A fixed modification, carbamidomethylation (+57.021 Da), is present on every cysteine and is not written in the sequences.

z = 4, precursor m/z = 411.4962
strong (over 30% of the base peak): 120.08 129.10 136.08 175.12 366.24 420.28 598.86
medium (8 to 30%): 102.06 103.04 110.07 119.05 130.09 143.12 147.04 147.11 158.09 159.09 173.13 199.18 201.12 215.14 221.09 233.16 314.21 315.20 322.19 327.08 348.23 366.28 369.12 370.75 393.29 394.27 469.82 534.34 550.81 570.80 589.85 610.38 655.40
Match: YGIIEEVVIKRPAR (prob. 99%)
Modifications: none
Elemental formula: C75H127N21O20
Monoisotopic mass: 1641.9566 Da
Intensity explained: 44%
Bond coverage: 9 of 13
Protein match: Putative RNA-binding protein 15B (RBM15B, Q8NDT2)
Residues: 360-373
Fragment ions: 102.06: imm. E, 136.08: imm. Y, 158.09: y1-NH3, 175.12: y1, 221.09: b2, 314.21: y5²⁺, 370.75: y6²⁺, 420.28: y7²⁺, 469.82: y8²⁺, 534.34: y9²⁺, 589.85: y10-H2O²⁺, 598.86: y10²⁺, 610.38: y5-NH3, 655.40: y11²⁺

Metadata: The biological source of the sample is Homo sapiens. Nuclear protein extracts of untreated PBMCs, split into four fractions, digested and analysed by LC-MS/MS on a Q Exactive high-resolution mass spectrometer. Experimental condition: material: peripheral blood mononuclear cells; treatment: untreated control; extract: nuclear proteins; method: Q Exactive LC-MS/MS. The enzyme used for digestion was trypsin. Peptides were fragmented with HCD.